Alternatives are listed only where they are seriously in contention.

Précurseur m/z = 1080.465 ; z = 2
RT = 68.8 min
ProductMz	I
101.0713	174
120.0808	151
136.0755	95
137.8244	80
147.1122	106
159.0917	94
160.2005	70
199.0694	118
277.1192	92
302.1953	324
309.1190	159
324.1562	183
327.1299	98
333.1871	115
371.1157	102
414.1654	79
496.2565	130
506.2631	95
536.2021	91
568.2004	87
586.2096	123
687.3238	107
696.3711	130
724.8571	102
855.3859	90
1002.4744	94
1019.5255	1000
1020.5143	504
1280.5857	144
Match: ESQSGDFETC(cam)PPESLYWK
Confidence in the match: good, 90%
Share of listed intensity explained: 62% | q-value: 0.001 | Protein match: Uncharacterized protein (PHATRDRAFT_55010, B7G9R3) | Protein positions: 244-261 | Taxon: Phaeodactylum tricornutum
Ions assigned: 101.0713 = Imm-Q, 120.0808 = Imm-F, 136.0755 = Imm-Y, 147.1122 = y1, 159.0917 = Imm-W, 199.0694 = b2-H2O, 277.1192 = FE internal, 324.1562 = PPE internal, 327.1299 = b3-H2O, 333.1871 = y2, 414.1654 = b4-H2O, 496.2565 = y3, 586.2096 = b6-H2O, 696.3711 = y5, 1002.4744 = y8-NH3, 1019.5255 = y8, 1280.5857 = y10

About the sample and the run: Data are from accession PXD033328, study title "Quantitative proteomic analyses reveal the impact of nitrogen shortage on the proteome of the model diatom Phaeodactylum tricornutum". This sample is of Phaeodactylum tricornutum origin. Experimental condition: strain: Pt1 CCMP2561; material: cells; time: 7 days. Digestion: trypsin. Instrument: Q Exactive HF; fragmentation: HCD.